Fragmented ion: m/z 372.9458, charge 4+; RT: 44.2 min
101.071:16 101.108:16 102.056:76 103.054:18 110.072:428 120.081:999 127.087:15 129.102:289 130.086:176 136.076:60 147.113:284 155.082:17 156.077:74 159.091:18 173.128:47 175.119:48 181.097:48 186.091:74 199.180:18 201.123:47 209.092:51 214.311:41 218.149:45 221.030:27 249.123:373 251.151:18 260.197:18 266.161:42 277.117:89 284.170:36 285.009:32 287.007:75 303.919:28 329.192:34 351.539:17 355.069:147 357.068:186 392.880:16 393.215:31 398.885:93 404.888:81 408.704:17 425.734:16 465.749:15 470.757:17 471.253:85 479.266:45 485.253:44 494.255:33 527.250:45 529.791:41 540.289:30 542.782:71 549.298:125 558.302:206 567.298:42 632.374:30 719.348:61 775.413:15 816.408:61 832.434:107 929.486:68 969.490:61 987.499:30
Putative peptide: FEPGTQRFELHK
Chance of being right: 0.99
Modified residues: none; Calculated mass: 1487.7521 Da; Intensity explained: 64%; Bonds covered: 7 of 11; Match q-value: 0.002; Measured neutral mass: 1487.754 Da; Order not shown by the fragments: F1-E2, Q6-R7, F8-L10
What each peak is: 101.071 -> Q immonium, 101.108 -> K immonium, 102.056 -> E immonium, 110.072 -> H immonium, 120.081 -> F immonium, 127.087 -> int(PG-CO), 129.102 -> y1-H2O, 130.086 -> y1-NH3, 147.113 -> y1, 155.082 -> int(PG), 249.123 -> a2, 251.151 -> int(LH), 266.161 -> y2-H2O, 277.117 -> b2, 284.170 -> y2, 303.919 -> y10++++, 404.888 -> y10+++, 408.704 -> b7++, 470.757 -> y7-NH3++, 479.266 -> y7++, 529.791 -> y8++, 540.289 -> int(PGTQR), 549.298 -> y9-H2O++, 558.302 -> y9++, 816.408 -> b7

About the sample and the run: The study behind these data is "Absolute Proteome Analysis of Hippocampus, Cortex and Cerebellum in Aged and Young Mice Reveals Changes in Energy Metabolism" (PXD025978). This sample is of Mus musculus origin. Conditions of this sample: strain: C57BL/10J; extract: SDS lysate, MED FASP LysC and trypsin digest. For digestion, trypsin was used. Instrument: Q Exactive HF (fragmentation by HCD).